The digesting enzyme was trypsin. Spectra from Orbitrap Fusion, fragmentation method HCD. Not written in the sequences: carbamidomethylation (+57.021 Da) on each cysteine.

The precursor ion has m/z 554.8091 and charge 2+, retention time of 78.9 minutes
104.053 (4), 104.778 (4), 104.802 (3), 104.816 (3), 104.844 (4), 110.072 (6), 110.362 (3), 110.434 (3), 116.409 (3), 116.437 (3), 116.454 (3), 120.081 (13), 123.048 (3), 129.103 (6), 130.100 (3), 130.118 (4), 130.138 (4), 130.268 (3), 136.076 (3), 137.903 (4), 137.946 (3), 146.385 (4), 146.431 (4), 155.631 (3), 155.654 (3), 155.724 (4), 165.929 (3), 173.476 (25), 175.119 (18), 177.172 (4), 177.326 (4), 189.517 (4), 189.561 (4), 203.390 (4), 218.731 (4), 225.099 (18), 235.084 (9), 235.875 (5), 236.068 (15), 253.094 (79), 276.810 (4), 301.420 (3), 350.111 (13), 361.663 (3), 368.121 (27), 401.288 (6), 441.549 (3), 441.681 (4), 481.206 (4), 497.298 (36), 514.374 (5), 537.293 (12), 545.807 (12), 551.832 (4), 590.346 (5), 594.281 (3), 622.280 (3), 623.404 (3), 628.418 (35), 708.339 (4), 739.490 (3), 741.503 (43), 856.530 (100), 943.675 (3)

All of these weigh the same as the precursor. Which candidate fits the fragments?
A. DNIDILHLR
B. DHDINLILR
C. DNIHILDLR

DHDINLILR, choice B. b and y ions with a match: 2 for A, 11 for B and 2 for C.

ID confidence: 99%
Fragment annotation: 856.530 (y7+), 253.094 (b2+), 741.503 (y6+), 497.298 (y8++), 628.418 (y5+), 368.121 (b3+), 225.099 (a2+), 175.119 (y1+), 350.111 (b3-H2O+), 545.807 (p-H2O++), 235.084 (b2-H2O+), 401.288 (y3+), 110.072 (H immonium), 514.374 (y4+), 481.206 (b4+), 708.339 (b6+)